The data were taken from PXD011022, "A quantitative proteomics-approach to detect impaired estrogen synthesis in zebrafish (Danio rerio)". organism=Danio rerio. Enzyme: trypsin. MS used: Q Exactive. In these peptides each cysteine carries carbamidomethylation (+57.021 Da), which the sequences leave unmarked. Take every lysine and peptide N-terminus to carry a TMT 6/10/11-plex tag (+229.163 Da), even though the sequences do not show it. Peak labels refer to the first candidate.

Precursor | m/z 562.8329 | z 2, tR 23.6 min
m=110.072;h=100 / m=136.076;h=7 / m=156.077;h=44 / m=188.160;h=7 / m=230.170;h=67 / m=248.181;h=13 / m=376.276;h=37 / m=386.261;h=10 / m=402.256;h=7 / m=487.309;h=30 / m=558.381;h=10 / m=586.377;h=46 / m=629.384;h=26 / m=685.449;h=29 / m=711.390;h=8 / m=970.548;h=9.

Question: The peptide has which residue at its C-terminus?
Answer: Histidine (H)

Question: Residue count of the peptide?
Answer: 9 residues long.

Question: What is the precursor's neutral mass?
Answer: (m/z − 1.00728) × 2 = 1123.651 Da.

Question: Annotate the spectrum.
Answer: 156.08 [y1 +H]; 386.26 [b2 +GV]; 487.31 [b3 +T]; 586.38 [b4 +V]; 685.45 [b5 +V]; 558.38 [a4]; 110.07 [H immonium]; 230.17 [whole tag]

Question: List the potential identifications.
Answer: GVTVVIGNH (0.99)

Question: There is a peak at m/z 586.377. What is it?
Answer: m/z 586.377 is b4: the first 4 residues (GVTV), charge 1+.

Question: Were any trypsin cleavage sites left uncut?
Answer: No site was missed.

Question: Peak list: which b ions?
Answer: b2, b3, b4 and b5.

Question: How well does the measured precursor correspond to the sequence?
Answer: Error -3.6 ppm vs. calculated m/z 562.8349.